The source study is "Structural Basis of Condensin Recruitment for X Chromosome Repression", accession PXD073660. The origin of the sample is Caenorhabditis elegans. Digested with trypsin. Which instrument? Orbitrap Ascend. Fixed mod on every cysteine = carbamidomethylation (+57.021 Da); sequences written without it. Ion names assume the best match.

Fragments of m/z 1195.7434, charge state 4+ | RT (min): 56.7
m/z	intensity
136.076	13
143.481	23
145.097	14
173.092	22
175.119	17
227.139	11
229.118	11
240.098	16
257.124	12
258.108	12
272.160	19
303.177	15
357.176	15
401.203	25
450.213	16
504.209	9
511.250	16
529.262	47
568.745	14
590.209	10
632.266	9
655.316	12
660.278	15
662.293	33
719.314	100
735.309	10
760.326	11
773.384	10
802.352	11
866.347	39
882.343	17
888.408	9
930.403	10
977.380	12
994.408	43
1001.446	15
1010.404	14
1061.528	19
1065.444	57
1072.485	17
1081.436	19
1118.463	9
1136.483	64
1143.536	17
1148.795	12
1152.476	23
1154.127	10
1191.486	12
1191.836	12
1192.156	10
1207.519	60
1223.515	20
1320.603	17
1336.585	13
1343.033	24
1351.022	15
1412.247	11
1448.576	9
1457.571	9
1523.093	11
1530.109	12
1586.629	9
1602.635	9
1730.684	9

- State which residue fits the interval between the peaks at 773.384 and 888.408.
  The step is 115.024; aspartate (D) has residue mass 115.027 and matches it.

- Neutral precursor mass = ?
  It is 4778.944 Da, since (m/z − 1.00728) × 4 gives that value.

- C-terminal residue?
  Arginine, written R.

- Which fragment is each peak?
  175.119,y1 +R
303.177,y2 +Q
450.213,y3 +M(+15.99)
662.293,y5 +PD
719.314,y6 +G
882.343,y7 +M(+31.99)
1010.404,y8 +Q
1081.436,y9 +A
1152.476,y10 +A
1223.515,y11 +A
1148.795,y28+++
173.092,b2 +TA
272.160,b3 +V
401.203,b4 +E
529.262,b5 +Q
773.384,b7 +PF
888.408,b8 +D
1118.463,b10 +DD
1343.033,b22++
1448.576,b24++ +PN
1530.109,b25++ +Y
655.316,y6-CH4SO
511.250,b5-H2O
145.097,a2
1191.486,prec-NH3++++
229.118,internal VE
240.098,internal EQ-H2O
257.124,internal QQ
258.108,internal EQ
357.176,internal VEQ
504.209,internal PNYE
590.209,internal PFDDD
632.266,internal PNYEQ
760.326,internal PNYEQQ
136.076,imm. Y

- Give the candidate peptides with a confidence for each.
  - TAVEQPFDDDFANDYYDEDRYDPNYEQQLAAAQM(+31.99)GPDM(+15.99)QR	90%

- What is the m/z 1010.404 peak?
  The peak at m/z 1010.404 is the ion y8, which here means the last 8 residues (QMGPDMQR), charge 1+.